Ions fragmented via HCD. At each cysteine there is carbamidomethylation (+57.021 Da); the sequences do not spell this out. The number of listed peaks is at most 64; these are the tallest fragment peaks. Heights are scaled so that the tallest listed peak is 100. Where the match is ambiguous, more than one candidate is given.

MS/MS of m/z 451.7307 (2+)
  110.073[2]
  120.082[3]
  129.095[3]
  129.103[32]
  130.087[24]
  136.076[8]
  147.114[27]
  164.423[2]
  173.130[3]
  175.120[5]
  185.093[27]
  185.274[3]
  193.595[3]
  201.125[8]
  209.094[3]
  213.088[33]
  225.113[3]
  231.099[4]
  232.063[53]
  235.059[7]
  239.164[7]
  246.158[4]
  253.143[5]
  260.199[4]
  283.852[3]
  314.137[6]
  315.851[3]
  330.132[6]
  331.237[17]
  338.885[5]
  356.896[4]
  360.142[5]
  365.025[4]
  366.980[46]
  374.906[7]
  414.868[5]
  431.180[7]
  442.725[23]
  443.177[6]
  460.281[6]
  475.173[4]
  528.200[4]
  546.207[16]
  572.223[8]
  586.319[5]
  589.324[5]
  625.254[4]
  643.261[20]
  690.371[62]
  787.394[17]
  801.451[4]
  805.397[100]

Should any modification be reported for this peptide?
No modifications to list.

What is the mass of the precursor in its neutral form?
Result 901.447 Da; calc: (m/z − 1.00728) × 2.

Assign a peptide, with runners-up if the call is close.
PDTEEALK (confidence 0.99)

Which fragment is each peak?
y7 at 805.397 | y6 at 690.371 | b2 at 213.088 | y1-18 at 129.103 | y1 at 147.114 | a2 at 185.093 | y1-17 at 130.087 | prec-18^2 at 442.725 | b6 at 643.261 | y3 at 331.237 | y7-18 at 787.394 | b5 at 572.223 | int TEEA at 431.180 | int EEA at 330.132 | b3 at 314.137 | y4 at 460.281 | b4 at 443.177 | y5 at 589.324 | int TEE at 360.142 | int DTEE at 475.173 | y2 at 260.199 | b6-18 at 625.254 | int TE at 231.099

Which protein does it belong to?
Striatin-3 (STRN3, Q13033), residues 296 to 303.

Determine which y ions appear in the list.
y1, y2, y3, y4, y5, y6 and y7.

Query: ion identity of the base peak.
m/z 805.397 = y7; the last 7 residues (DTEEALK), charge 1+.